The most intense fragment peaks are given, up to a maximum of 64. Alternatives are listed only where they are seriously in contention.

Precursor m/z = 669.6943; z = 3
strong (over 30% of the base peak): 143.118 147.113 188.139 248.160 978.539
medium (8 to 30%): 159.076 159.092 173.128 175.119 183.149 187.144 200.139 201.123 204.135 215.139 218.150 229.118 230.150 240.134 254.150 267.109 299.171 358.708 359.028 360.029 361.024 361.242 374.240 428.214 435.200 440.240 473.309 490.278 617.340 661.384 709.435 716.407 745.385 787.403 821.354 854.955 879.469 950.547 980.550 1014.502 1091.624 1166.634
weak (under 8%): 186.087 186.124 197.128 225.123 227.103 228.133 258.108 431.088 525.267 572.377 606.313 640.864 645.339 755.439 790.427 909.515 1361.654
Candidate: [Carbamidomethyl]-LQEGEKVWAAEHVVGVAK (0.75) / another sequence or form (0.25)
Fragment assignments: 147.113 [y1+ +K], 218.150 [y2+ +A], 374.240 [y4+ +GV], 473.309 [y5+ +V], 572.377 [y6+ +V], 709.435 [y7+ +H], 909.515 [y9+ +AE], 980.550 [y10+ +A], 1166.634 [y11+ +W], 790.427 [y15++], 854.955 [y16++ +E], 299.171 [b2+ +[Carbamidomethyl]-LQ], 428.214 [b3+ +E], 200.139 [y2-H2O+], 201.123 [y2-NH3+], 143.118 [a1+], 228.133 [int(GVA)], 159.092 [imm(W)]

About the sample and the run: The sample comes from Roseburia intestinalis L1-82. Mid-exponential cultures; bead-beating lysis, TCA precipitation, SDS-PAGE cut into five slices, in-gel tryptic digestion, C18 ZipTip desalting; nanoLC-MS/MS on Q Exactive; MaxQuant label-free quantification. Conditions of this sample: strain: L1-82; genome: PRJNA30005; medium: YCFA with 0.5% glucose; time: mid-exponential phase. The peptides result from digestion with trypsin. The measurements used Q Exactive as the mass spectrometer and HCD for fragmentation.